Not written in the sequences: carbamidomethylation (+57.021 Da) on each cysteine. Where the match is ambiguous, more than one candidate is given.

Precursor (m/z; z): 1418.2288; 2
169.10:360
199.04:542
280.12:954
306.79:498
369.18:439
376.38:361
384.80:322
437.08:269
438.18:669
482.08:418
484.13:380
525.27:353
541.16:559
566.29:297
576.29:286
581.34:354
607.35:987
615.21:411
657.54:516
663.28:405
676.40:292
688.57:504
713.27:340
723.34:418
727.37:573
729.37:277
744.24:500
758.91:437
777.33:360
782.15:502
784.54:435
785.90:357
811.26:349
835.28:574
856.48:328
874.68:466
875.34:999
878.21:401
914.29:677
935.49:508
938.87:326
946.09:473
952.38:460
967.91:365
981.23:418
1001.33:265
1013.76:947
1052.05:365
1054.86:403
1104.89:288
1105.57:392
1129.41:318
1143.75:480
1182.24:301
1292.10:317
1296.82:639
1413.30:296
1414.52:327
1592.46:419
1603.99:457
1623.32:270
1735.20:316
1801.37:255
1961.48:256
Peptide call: [Acetyl]-M[Oxidation]NNTENLLQQLLM[Oxidation]IGIGTTSLVTEK (confidence 0.90)
Mods: acetylation on the N-terminus, oxidation on M1 and oxidation on M13
Chemical formula: C120H207N31O43S2
Matched intensity: 12%
Bonds covered: 5 of 24
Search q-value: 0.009
Measured neutral mass: 2834.443 Da
Annotated peaks:
676.40: y6
744.24: b6-H2O
777.33: y7
875.34: b7
935.49: y9
981.23: y18²⁺
1105.57: y11

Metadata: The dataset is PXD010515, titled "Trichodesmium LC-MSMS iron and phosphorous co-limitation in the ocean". The biological source of the sample is Trichodesmium erythraeum IMS101. Recorded for this sample: strain: IMS101. The digestion used trypsin. The peptides were measured on Orbitrap Fusion. Low-resolution MS/MS; allow 0.5 m/z on fragment masses.